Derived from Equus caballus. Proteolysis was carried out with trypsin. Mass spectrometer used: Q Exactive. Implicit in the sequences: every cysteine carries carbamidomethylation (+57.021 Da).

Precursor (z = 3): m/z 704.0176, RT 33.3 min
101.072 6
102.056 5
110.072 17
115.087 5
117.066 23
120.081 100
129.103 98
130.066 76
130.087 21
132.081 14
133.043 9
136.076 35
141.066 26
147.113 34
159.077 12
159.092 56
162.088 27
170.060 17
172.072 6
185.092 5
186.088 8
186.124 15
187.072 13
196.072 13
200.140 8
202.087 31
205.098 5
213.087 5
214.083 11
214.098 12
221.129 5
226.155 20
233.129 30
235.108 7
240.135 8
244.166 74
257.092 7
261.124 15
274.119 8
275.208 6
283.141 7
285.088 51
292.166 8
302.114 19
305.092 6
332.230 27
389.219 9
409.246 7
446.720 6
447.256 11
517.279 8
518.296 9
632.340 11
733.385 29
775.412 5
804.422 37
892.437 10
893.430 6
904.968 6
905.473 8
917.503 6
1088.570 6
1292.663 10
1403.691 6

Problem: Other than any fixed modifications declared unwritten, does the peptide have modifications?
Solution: No, there is none to report.

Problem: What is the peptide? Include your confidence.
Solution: WDPYKQGFGNIATNADGKK (confidence 99%)

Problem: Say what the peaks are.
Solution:
y1+	147.113
y2+	275.208
y3+	332.230
y4+	447.256
y5+	518.296
y6+	632.340
y7+	733.385
y8+	804.422
y9+	917.503
y11+	1088.570
y13+	1292.663
y17++	904.968
b2+	302.114
y1-H2O+	129.103
y1-NH3+	130.087
y14-NH3+	1403.691
a2+	274.119
int PYK	389.219
int PYKQ	517.279
imm. Q	101.072
imm. F	120.081
imm. Y	136.076
imm. W	159.092
y17++ M+1	905.473

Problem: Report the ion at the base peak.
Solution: That's imm. F at m/z 120.081, in other words the immonium ion of phenylalanine.